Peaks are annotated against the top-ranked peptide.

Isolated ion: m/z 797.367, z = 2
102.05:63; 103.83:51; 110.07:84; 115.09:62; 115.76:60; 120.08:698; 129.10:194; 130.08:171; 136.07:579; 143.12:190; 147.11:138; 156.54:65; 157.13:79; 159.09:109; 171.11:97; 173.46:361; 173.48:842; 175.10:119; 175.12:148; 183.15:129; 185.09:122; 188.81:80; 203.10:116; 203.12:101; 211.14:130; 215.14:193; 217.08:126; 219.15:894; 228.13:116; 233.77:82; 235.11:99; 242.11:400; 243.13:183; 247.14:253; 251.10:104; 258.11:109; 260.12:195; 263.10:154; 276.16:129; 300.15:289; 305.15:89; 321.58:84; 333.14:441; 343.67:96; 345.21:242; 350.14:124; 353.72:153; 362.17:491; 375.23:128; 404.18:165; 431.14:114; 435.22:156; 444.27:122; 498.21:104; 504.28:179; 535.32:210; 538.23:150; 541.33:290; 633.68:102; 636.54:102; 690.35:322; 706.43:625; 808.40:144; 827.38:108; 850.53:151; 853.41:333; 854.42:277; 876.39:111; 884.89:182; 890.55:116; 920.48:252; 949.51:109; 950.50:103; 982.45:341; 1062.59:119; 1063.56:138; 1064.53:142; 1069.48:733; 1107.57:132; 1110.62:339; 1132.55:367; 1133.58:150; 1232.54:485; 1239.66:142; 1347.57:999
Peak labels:
y1 +R 175.12
y2 +T 276.16
y3 +V 375.23
y4 +E 504.28
y5 +W 690.35
y6 +Y 853.41
y7 +E 982.45
y8 +S 1069.48
y9 +Y 1232.54
y10 +D 1347.57
b2 +VF 247.14
b3 +D 362.17
a2 219.15
immonium E 102.05
immonium F 120.08
immonium Y 136.07
immonium W 159.09
Peptide: VFDYSEYWEVTR
Confidence in the match: very strong
Mods: none
Explained intensity: 37%
Bonds covered: 10 of 11
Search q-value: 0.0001
Protein: Pyruvate carboxylase, mitochondrial (ROHU_020555, A0A498N5N1)
Residues: 382-393
Residues the ladder does not order: V1-F2
Likely co-fragmented peptide: TTGIVMDSGDGVTHTVPIYEGYALPHAILR, charge 4, m/z 796.66; its peaks: b2 203.10, b3 260.12, y6 706.43, y8 890.55, y10 1110.62

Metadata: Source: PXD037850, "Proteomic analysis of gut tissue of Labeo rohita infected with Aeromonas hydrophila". The sample is from Labeo rohita. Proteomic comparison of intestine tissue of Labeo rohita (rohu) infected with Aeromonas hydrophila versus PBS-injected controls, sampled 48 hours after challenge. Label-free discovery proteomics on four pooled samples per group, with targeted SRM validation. Sample conditions: material: intestine tissue; treatment: vehicle (PBS injection); time: 48 hours post infection. Proteins were cut into peptides with trypsin. For these measurements the instrument was Orbitrap Fusion and fragmentation was done by HCD.